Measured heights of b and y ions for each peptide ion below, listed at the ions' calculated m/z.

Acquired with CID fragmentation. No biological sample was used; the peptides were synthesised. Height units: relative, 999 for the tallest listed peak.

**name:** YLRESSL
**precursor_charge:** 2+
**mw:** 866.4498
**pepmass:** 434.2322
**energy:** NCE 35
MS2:
  (132.102;120) y1+
  (219.134;190) y2+
  (277.155;270) b2+
  (296.158;10) y5++
  (306.166;30) y3+
  (325.169;20) b5++
  (352.701;90) y6++
  (368.685;140) b6++
  (562.298;110) b4+
  (591.310;999) y5+
  (649.330;320) b5+
  (704.394;100) y6+
  (736.362;739) b6+
END

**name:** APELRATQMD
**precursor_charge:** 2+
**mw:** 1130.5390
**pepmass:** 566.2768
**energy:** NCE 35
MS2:
  (169.097;20) b2+
  (265.085;320) y2+
  (284.166;20) b5++
  (298.140;70) b3+
  (361.169;30) y6++
  (370.208;20) b7++
  (393.144;130) y3+
  (411.224;60) b4+
  (417.711;30) y7++
  (434.238;440) b8++
  (482.232;110) y8++
  (494.192;90) y4+
  (499.758;619) b9++
  (530.758;999) y9++
  (638.362;130) b6+
  (721.330;200) y6+
  (739.410;370) b7+
  (834.414;170) y7+
  (867.468;889) b8+
  (963.456;220) y8+
  (998.509;30) b9+
END

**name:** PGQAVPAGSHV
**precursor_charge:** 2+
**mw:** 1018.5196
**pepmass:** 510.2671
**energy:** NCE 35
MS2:
  (255.145;20) y2+
  (283.140;120) b3+
  (284.148;40) y6++
  (342.177;10) y3+
  (354.177;150) b4+
  (399.199;20) y4+
  (433.230;30) y9++
  (451.728;180) b10++
  (453.246;519) b5+
  (461.741;30) y10++
  (470.236;20) y5+
  (550.298;20) b6+
  (567.289;999) y6+
  (621.336;20) b7+
  (666.357;120) y7+
  (737.394;100) y8+
  (865.453;10) y9+
  (902.448;10) b10+
  (922.474;30) y10+
END

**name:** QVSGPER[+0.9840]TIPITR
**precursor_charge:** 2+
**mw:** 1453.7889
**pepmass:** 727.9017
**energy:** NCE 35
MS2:
  (276.167;20) y2+
  (372.188;10) b4+
  (389.251;10) y3+
  (485.254;10) b9++
  (486.303;999) y4+
  (533.780;20) b10++
  (542.311;50) y9++
  (570.822;30) y10++
  (598.283;10) b6+
  (599.388;80) y5+
  (614.338;310) y11++
  (663.872;30) y12++
  (700.435;160) y6+
  (856.416;20) b8+
  (857.520;50) y7+
  (969.500;80) b9+
  (986.563;20) y8+
  (1083.616;30) y9+
  (1140.637;50) y10+
  (1227.669;50) y11+
  (1326.738;20) y12+
END

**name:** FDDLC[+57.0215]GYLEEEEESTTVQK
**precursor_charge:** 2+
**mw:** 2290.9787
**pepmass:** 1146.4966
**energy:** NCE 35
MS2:
  (374.240;50) y3+
  (378.130;80) b3+
  (475.287;110) y4+
  (491.214;30) b4+
  (576.335;120) y5+
  (651.244;80) b5+
  (663.367;300) y6+
  (708.266;50) b6+
  (711.336;20) y12++
  (792.410;230) y7+
  (821.378;20) y14++
  (871.329;340) b7+
  (901.393;130) y15++
  (921.452;390) y8+
  (957.935;80) y16++
  (984.413;270) b8+
  (1015.449;80) y17++
  (1050.495;529) y9+
  (1113.456;579) b9+
  (1179.538;619) y10+
  (1242.498;230) b10+
  (1308.580;939) y11+
  (1371.541;160) b11+
  (1421.664;999) y12+
  (1500.583;160) b12+
  (1584.728;170) y13+
  (1629.626;150) b13+
  (1641.749;599) y14+
  (1716.658;60) b14+
  (1801.780;200) y15+
  (1817.706;40) b15+
  (1918.754;50) b16+
END

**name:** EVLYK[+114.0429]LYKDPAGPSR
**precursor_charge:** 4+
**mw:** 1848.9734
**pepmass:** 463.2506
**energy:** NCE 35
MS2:
  (175.119;20) y1+
  (180.106;170) y3++
  (208.616;360) y4++
  (229.118;10) b2+
  (244.135;20) y5++
  (262.151;130) y2+
  (292.661;100) y6++
  (330.838;30) y9+++
  (342.202;10) b3+
  (350.175;20) y7++
  (359.204;370) y3+
  (368.533;40) y10+++
  (374.205;30) b5++
  (384.553;10) b8+++
  (414.222;90) y8++
  (416.225;999) y4+
  (422.896;50) b9+++
  (430.747;809) b6++
  (449.246;320) y11+++
  (455.247;140) b10+++
  (478.926;100) b11+++
  (487.262;140) y5+
  (495.754;450) y9++
  (497.933;40) b12+++
  (503.600;90) y12+++
  (505.266;10) b4+
  (512.279;20) b7++
  (530.284;20) b13+++
  (541.295;180) y13+++
  (552.296;250) y10++
  (559.294;20) b14+++
  (574.318;20) y14+++
  (576.327;20) b8++
  (584.315;20) y6+
  (633.840;40) b9++
  (673.365;559) y11++
  (682.366;20) b10++
  (699.342;20) y7+
  (717.885;70) b11++
  (746.396;50) b12++
  (747.404;10) b5+
  (860.488;10) b6+
END

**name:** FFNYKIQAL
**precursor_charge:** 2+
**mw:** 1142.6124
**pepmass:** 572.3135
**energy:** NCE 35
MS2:
  (203.139;140) y2+
  (295.144;360) b2+
  (331.198;60) y3+
  (407.218;10) b6++
  (409.187;180) b3+
  (425.245;70) y7++
  (444.282;80) y4+
  (471.248;70) b7++
  (498.779;80) y8++
  (506.766;500) b8++
  (700.345;80) b5+
  (735.440;260) y6+
  (813.429;130) b6+
  (849.483;999) y7+
  (941.488;400) b7+
  (996.551;40) y8+
  (1012.525;100) b8+
END